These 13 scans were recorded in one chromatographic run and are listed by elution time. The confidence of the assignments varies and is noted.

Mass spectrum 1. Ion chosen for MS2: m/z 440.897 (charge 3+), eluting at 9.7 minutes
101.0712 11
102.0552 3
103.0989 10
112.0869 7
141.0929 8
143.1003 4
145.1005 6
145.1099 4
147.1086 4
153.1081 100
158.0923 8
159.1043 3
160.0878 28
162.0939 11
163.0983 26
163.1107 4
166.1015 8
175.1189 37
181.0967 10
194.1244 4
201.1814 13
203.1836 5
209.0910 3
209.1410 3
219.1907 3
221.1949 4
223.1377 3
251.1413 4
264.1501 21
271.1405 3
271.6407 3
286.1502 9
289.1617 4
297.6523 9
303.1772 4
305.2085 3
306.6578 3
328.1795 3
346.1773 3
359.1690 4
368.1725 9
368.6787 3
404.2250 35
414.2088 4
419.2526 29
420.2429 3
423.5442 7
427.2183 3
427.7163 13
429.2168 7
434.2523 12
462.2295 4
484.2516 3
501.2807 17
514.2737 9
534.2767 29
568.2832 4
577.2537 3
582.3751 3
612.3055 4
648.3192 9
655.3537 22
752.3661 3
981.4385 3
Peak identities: 175.1189: y1, 303.1772: y2, 404.2250: y3, 501.2807: y4, 251.1413: y4++, 419.2526: b1, 534.2767: b2, 648.3192: b3, 158.0923: y1-NH3, 286.1502: y2-NH3, 484.2516: y4-NH3, 655.3537: y6-H2O, 328.1795: y6-H2O++, 101.0712: Imm-Q, 112.0869: Imm-R-NH3
Proposed peptide: [iTRAQ8plex]-NDNATPTQR (0.95)
Share of listed intensity explained: 35%

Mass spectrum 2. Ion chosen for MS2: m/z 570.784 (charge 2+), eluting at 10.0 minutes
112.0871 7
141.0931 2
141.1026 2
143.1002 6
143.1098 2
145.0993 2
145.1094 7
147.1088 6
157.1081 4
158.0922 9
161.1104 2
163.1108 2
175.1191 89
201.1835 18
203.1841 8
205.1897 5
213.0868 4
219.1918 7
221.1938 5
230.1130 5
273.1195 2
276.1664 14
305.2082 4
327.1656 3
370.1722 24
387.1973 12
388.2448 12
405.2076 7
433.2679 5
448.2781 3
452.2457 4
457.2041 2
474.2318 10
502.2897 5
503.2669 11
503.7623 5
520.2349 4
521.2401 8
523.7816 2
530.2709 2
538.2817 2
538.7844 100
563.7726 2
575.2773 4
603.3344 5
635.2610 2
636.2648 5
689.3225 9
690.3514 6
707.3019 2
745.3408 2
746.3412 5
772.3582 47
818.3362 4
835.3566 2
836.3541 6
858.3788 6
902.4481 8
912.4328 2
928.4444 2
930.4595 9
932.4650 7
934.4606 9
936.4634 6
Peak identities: 175.1191: y1, 387.1973: y3, 474.2318: y4, 575.2773: y5, 689.3225: y6, 452.2457: b1, 157.1081: y1-H2O, 158.0922: y1-NH3, 273.1195: y2-NH3, 370.1722: y3-NH3, 457.2041: y4-NH3, 502.2897: b2-CH4SO, 902.4481: b6-CH4SO, 538.7844: parent-CH4SO++, 112.0871: Imm-R-NH3
Proposed peptide: [iTRAQ8plex]-M[Oxidation]NTSPDR (0.90)
Share of listed intensity explained: 49%

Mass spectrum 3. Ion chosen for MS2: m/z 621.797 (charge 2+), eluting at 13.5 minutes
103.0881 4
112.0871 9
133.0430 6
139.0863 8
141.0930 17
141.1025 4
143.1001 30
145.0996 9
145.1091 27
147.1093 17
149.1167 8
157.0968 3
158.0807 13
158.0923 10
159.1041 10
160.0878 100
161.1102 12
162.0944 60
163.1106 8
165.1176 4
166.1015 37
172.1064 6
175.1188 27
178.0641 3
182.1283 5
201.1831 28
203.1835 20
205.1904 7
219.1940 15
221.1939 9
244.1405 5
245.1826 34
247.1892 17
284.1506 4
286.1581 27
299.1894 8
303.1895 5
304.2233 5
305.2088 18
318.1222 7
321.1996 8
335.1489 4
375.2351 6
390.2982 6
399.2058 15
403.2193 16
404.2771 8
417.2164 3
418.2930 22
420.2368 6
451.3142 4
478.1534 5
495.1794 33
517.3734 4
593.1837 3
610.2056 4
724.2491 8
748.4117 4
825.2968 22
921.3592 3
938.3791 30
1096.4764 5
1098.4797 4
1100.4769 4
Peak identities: 175.1188: y1, 335.1489: y2, 495.1794: y3, 610.2056: y4, 724.2491: y5, 825.2968: y6, 418.2930: b1, 748.4117: b4, 158.0923: y1-NH3, 318.1222: y2-NH3, 478.1534: y3-NH3, 593.1837: y4-NH3, 390.2982: a1, 112.0871: Imm-R-NH3, 133.0430: Imm-C(cam)
Proposed peptide: [iTRAQ8plex]-ITNDC[Carbamidomethyl]C[Carbamidomethyl]R (0.98)
Share of listed intensity explained: 20%

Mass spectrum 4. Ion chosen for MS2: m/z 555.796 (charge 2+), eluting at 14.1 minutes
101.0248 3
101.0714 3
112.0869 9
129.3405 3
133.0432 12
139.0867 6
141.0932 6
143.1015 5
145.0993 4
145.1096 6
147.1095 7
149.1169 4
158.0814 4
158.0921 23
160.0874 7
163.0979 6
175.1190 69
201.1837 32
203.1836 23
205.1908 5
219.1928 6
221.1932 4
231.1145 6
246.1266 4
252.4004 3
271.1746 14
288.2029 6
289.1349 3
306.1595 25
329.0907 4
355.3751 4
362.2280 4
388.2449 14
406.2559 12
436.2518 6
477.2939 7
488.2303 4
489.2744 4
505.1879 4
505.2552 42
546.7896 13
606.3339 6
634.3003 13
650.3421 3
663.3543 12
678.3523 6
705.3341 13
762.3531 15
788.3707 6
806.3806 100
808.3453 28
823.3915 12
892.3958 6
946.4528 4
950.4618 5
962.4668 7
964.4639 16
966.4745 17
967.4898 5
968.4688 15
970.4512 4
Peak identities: 175.1190: y1, 288.2029: y2, 505.2552: y4, 634.3003: y5, 705.3341: y6, 406.2559: b1, 477.2939: b2, 606.3339: b3, 663.3543: b4, 823.3915: b5, 158.0921: y1-NH3, 271.1746: y2-NH3, 488.2303: y4-NH3, 546.7896: parent-H2O++, 112.0869: Imm-R-NH3, 133.0432: Imm-C(cam)
Proposed peptide: [iTRAQ8plex]-TAEGC[Carbamidomethyl]LR (0.85); or anything else (0.15)
Share of listed intensity explained: 37%

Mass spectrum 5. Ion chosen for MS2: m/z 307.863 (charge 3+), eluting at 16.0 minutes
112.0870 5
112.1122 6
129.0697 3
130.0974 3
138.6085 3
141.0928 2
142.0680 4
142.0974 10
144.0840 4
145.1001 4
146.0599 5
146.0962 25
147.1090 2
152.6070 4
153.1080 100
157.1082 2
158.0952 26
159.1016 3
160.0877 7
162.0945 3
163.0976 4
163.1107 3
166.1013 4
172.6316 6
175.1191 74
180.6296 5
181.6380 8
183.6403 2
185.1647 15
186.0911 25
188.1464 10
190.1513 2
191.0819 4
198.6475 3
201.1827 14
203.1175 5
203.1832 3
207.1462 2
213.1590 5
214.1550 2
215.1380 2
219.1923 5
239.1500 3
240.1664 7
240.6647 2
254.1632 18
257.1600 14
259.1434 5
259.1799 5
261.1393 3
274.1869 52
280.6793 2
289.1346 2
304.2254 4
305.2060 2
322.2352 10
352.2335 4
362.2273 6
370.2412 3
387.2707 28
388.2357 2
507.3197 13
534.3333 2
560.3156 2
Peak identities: none made
Proposed peptide: unidentified

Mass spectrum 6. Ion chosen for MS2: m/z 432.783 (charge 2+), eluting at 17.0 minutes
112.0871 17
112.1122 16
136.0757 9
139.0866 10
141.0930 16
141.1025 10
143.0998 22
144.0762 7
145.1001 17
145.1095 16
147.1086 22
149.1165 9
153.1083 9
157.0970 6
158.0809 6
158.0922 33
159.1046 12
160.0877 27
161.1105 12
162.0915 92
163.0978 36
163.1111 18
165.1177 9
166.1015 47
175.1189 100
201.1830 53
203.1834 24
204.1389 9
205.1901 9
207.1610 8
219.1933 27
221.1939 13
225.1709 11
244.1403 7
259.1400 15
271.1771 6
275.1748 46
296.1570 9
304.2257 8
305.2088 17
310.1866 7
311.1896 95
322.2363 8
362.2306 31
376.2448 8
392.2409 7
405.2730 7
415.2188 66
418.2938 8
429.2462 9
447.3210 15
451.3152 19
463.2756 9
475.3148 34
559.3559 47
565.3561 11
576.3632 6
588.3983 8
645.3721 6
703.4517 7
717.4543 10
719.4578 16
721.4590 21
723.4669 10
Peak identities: none made
Proposed peptide: none found

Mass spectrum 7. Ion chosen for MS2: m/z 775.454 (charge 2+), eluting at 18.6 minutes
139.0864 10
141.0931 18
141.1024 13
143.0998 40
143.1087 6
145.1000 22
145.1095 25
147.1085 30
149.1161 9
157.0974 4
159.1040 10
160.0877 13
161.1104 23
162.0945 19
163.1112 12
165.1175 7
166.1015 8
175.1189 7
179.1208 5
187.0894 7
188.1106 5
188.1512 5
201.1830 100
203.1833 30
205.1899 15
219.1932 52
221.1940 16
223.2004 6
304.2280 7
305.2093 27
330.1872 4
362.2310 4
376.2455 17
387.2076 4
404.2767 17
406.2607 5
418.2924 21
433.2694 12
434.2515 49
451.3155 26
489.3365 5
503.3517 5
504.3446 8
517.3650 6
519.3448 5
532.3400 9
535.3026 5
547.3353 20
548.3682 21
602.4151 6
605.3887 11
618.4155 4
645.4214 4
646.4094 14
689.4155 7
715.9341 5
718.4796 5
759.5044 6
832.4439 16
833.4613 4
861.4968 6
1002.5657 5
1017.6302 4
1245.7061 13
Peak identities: 451.3155: y1, 548.3682: y2, 861.4968: y5, 404.2767: b1, 503.3517: b2, 689.4155: b4, 305.2093: intact tag
Proposed peptide: [iTRAQ8plex]-VVGEPDTPK[iTRAQ8plex] (0.60); or anything else (0.40)

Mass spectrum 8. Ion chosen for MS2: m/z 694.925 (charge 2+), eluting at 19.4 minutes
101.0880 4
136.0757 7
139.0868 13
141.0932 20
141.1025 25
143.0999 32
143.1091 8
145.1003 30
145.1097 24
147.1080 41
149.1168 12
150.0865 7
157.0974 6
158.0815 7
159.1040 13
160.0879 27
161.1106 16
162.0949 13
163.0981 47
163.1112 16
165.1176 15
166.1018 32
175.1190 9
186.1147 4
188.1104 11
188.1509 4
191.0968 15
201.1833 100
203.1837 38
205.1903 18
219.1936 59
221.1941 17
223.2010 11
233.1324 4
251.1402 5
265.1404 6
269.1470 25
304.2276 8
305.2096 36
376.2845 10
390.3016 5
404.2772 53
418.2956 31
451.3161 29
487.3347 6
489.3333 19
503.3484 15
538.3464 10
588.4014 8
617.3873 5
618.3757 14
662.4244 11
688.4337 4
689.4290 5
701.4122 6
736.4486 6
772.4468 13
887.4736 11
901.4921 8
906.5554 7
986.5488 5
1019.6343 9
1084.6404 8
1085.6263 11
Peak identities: 451.3161: y1, 538.3464: y2, 701.4122: y3, 772.4468: y4, 404.2772: b1, 503.3484: b2, 617.3873: b3, 688.4337: b4, 376.2845: a1, 136.0757: Imm-Y, 305.2096: intact tag
Proposed peptide: [iTRAQ8plex]-VVNAYSK[iTRAQ8plex] (0.85); or anything else (0.15)
Share of listed intensity explained: 17%

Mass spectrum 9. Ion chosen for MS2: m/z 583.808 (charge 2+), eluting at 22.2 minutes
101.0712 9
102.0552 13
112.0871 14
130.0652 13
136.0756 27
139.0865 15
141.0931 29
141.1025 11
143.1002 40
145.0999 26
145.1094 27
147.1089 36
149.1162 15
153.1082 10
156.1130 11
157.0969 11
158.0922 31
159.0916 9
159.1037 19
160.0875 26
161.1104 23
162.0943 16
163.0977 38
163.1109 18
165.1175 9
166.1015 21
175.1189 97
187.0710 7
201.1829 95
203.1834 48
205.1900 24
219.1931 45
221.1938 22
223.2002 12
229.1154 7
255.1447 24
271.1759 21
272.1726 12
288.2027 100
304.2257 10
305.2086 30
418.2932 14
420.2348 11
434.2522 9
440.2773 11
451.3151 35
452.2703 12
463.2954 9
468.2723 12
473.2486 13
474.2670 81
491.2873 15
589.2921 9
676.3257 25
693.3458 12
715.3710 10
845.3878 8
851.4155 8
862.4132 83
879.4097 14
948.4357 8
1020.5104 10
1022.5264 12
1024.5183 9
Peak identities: 175.1189: y1, 288.2027: y2, 474.2670: y4, 589.2921: y5, 676.3257: y6, 491.2873: b1, 693.3458: b3, 879.4097: b5, 158.0922: y1-NH3, 271.1759: y2-NH3, 463.2954: a1, 851.4155: a5, 102.0552: Imm-E, 112.0871: Imm-R-NH3, 159.0916: Imm-W
Proposed peptide: [iTRAQ8plex]-WSDGELR (0.70); or anything else (0.30)

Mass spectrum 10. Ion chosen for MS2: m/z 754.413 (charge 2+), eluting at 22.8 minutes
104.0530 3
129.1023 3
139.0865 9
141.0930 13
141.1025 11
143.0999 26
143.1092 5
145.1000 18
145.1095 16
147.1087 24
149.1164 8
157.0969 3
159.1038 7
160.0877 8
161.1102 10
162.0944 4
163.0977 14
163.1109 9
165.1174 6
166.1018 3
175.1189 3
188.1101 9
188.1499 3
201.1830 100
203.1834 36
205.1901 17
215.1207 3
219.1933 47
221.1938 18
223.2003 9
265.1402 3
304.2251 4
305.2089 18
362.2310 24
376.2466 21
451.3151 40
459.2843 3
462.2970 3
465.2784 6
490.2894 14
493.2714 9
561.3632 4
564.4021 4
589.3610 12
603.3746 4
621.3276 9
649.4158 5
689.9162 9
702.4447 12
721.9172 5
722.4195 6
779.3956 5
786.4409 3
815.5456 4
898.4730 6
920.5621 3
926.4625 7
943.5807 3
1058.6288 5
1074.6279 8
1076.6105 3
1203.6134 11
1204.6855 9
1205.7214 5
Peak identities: 451.3151: y1, 786.4409: y4, 362.2310: b1, 493.2714: b2, 621.3276: b3, 779.3956: b5, 926.4625: b6, 465.2784: a2, 898.4730: a6, 104.0530: Imm-M, 305.2089: intact tag
Proposed peptide: [iTRAQ8plex]-GMQTGFMK[iTRAQ8plex] (0.90)
Share of listed intensity explained: 18%

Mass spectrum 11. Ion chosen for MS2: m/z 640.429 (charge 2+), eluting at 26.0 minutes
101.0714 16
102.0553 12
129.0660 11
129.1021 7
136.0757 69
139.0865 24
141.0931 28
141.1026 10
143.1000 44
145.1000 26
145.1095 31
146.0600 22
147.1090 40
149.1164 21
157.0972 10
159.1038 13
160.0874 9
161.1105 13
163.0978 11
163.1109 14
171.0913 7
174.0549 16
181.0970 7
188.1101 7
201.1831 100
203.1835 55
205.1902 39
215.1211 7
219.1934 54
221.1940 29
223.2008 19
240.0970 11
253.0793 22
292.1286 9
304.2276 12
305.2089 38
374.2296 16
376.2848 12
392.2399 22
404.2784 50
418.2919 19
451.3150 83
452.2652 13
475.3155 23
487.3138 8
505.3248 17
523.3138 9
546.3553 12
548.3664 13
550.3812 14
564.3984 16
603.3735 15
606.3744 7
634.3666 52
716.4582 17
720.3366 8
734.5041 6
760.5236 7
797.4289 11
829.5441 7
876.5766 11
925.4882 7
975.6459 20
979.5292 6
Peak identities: 451.3150: y1, 564.3984: y2, 734.5041: y4, 876.5766: y6, 404.2784: b1, 475.3155: b2, 546.3553: b3, 603.3735: b4, 716.4582: b5, 829.5441: b6, 376.2848: a1, 305.2089: intact tag
Proposed peptide: [iTRAQ8plex]-VAAGLLK[iTRAQ8plex] (0.70); or [iTRAQ8plex]-VAAGILK[iTRAQ8plex] (0.05); or anything else (0.25)
Mass alone cannot separate the I and L versions.

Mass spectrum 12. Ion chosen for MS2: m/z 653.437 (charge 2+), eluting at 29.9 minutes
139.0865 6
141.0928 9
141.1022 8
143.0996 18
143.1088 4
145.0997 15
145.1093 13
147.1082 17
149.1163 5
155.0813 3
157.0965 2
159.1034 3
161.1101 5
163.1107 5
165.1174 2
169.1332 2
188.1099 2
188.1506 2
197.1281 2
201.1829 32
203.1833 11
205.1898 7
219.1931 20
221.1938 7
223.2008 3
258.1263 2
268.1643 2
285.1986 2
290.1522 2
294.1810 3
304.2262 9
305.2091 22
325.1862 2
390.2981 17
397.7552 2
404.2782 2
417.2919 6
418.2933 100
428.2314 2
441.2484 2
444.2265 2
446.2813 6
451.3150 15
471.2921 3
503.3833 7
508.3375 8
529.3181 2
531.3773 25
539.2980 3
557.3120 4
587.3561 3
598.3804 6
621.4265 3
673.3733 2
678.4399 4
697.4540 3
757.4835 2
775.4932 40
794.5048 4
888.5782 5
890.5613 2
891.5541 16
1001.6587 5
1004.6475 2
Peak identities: 451.3150: y1, 508.3375: y2, 621.4265: y3, 678.4399: y4, 775.4932: y5, 888.5782: y6, 418.2933: b1, 531.3773: b2, 390.2981: a1, 503.3833: a2, 155.0813: internal PG, 268.1643: internal IPG, 325.1862: internal PGLG, 305.2091: intact tag
Proposed peptide: [iTRAQ8plex]-LIPGLGK[iTRAQ8plex] (0.90)
Share of listed intensity explained: 46%

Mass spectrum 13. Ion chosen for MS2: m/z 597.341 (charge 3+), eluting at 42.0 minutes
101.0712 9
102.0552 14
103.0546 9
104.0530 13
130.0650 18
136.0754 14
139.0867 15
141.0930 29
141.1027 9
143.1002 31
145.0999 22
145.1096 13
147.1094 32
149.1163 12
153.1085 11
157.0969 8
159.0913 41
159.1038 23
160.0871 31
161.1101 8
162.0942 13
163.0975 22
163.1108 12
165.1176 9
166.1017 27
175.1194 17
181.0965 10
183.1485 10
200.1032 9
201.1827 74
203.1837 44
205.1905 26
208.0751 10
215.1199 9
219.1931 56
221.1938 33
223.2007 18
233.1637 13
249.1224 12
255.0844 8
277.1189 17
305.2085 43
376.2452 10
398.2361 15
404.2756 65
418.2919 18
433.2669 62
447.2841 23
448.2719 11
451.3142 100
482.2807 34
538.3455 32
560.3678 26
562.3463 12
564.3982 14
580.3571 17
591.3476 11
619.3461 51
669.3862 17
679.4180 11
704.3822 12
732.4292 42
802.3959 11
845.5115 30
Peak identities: none made
Proposed peptide: none found

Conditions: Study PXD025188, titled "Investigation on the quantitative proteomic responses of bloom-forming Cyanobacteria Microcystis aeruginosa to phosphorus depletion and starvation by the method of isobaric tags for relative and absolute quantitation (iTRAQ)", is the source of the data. The sample material stems from Microcystis aeruginosa. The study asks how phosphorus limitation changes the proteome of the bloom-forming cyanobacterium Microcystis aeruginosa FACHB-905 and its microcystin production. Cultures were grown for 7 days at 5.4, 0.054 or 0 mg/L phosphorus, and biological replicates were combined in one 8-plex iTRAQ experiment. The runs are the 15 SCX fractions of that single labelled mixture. Recorded for this sample: strain: FACHB-905; material: cells; medium: BG-11 with varied phosphorus; time: 7 days; mixed conditions: phosphorus 5.4 mg/L (2 replicates), 0.054 mg/L (3 replicates), 0 mg/L (3 replicates); fraction: SCX fraction 7. Protein cleavage by trypsin. Measured on Q Exactive HF (HCD).